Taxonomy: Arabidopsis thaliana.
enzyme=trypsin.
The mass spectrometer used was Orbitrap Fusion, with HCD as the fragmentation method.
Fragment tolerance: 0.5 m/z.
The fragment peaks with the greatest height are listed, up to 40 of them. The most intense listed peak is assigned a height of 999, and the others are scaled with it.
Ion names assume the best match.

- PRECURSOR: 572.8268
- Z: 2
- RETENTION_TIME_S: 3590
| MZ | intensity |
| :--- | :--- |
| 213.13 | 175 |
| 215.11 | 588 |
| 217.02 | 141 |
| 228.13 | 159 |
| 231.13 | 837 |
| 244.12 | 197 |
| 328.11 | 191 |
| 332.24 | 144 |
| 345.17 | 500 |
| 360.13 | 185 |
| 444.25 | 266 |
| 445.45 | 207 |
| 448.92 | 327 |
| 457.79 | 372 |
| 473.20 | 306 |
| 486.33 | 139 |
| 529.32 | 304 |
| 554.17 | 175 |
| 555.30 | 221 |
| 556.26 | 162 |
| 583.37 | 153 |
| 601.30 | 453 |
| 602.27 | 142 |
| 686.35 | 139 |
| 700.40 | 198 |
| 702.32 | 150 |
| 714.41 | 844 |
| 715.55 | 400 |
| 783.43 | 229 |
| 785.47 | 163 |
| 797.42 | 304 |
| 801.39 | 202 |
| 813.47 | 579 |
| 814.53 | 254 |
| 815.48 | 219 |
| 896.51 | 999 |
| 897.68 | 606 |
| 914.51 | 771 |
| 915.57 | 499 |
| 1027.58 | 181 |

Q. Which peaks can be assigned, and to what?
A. 231.13 (y2 +LV); 332.24 (y3 +T); 486.33 (b4); 601.30 (b5 +D); 714.41 (b6 +I); 813.47 (b7 +V); 914.51 (b8 +T); 457.79 (b8++); 1027.58 (b9 +L); 213.13 (y2-H2O); 583.37 (b5-H2O); 896.51 (b8-H2O); 686.35 (a6); 785.47 (a7); 602.27 (b5 iso1); 715.55 (b6 iso1); 814.53 (b7 iso1); 897.68 (b8-H2O iso1); 915.57 (b8 iso1)

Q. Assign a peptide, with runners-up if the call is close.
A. IKDEDIVTLV (prob. 99%)

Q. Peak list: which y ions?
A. y2 and y3.